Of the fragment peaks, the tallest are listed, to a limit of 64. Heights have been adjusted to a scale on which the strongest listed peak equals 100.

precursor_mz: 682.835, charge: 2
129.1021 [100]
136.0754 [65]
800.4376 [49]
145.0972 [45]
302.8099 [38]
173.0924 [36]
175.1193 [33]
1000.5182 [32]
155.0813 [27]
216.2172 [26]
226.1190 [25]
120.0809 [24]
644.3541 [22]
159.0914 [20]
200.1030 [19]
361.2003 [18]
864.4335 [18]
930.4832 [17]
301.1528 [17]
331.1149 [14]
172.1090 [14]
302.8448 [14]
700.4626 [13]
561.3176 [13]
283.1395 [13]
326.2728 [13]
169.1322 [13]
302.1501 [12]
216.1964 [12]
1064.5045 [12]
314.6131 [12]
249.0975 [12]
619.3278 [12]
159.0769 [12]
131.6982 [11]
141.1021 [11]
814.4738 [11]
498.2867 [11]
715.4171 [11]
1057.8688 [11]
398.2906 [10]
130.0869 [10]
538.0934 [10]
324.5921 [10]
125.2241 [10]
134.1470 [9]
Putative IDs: {"TAQAEGVM[Oxidation]SLWR": 0.99}
Modified residues: oxidation on M8
Calculated monoisotopic mass: 1363.6554 Da
Intensity explained: 37%
Bond coverage: 6 of 11
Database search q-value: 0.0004
Identified fragments: a2 145.0972, b2-H2O 155.0813, imm(W) 159.0914, b2 173.0924, y1 175.1193, b3-H2O 283.1395, b3 301.1528, y2 361.2003, y4 561.3176, y5-CH4SO 644.3541, y7-CH4SO 800.4376, y7 864.4335, y9-CH4SO 1000.5182, y9 1064.5045

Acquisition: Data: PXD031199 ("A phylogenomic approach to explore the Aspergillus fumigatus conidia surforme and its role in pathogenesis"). Recorded for this sample: material: conidial surface peptides (trypsin shaving); medium: potato dextrose agar. Digest: trypsin. Note that the instrument was Q Exactive HF.